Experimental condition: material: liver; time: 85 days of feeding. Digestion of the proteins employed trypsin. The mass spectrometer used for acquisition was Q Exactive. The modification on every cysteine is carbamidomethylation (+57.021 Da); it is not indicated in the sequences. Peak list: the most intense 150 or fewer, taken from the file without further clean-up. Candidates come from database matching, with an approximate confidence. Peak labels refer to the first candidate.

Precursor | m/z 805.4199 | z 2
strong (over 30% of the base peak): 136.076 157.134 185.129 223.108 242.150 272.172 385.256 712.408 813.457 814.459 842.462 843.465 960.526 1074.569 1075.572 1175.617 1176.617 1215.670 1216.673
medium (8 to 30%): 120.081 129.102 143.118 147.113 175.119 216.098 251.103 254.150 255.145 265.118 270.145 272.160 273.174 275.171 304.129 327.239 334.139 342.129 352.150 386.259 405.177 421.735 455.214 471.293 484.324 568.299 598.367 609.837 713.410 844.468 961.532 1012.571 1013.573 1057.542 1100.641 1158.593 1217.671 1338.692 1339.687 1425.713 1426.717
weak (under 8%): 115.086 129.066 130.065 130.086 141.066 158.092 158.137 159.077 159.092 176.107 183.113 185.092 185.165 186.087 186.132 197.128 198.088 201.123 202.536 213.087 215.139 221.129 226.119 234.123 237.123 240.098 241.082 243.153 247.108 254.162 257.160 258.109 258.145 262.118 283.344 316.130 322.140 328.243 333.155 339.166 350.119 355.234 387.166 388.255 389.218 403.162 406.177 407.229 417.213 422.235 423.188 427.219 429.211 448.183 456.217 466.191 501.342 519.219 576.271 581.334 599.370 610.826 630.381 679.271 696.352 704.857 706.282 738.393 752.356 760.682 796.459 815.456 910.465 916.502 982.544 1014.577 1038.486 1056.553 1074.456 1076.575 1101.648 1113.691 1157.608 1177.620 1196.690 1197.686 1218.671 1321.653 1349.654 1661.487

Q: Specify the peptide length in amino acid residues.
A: A total of 14 residues.

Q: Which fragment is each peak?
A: y1 at 175.119; y2 at 272.172; y3 at 385.256; y4 at 484.324; y5 at 598.367; y6 at 712.408; y7 at 813.457; y7++ at 407.229; y8 at 960.526; y9 at 1074.569; y10 at 1175.617; y12 at 1425.713; b2 at 185.129; b3 at 272.160; y1-NH3 at 158.092; y2-H2O at 254.162; y2-NH3 at 255.145; y9-H2O at 1056.553; y9-NH3 at 1057.542; y10-H2O at 1157.608; y10-NH3 at 1158.593; b3-H2O at 254.150; b4-H2O at 417.213; b12-NH3 at 1321.653; a2 at 157.134; int AS-H2O at 141.066; int AS at 159.077; int TN-H2O at 198.088; int TN at 216.098; int SY-CO at 223.108; int NF-CO at 234.123; int YT-CO at 237.123; int YT-H2O at 247.108; int SY at 251.103; int NF at 262.118; int YT at 265.118; int ASY-H2O at 304.129; int ASY at 322.140; int SYT-H2O at 334.139; int SYT at 352.150; int ASYT at 423.188; int TNNV at 429.211; int SYTN at 466.191; immonium F at 120.081; immonium Y at 136.076; a2 M+1 at 158.137; b2 M+1 at 186.132; y2 M+1 at 273.174; y3 M+1 at 386.259; y5 M+1 at 599.370; y6 M+1 at 713.410; y7 M+1 at 814.459; y7 M+2 at 815.456; y8 M+1 at 961.532; y9 M+1 at 1075.572; y9 M+2 at 1076.575; y10 M+1 at 1176.617; y10 M+2 at 1177.620; y12 M+1 at 1426.717

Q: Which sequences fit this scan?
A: IASYTNFTNNVLPR
Probability: 0.99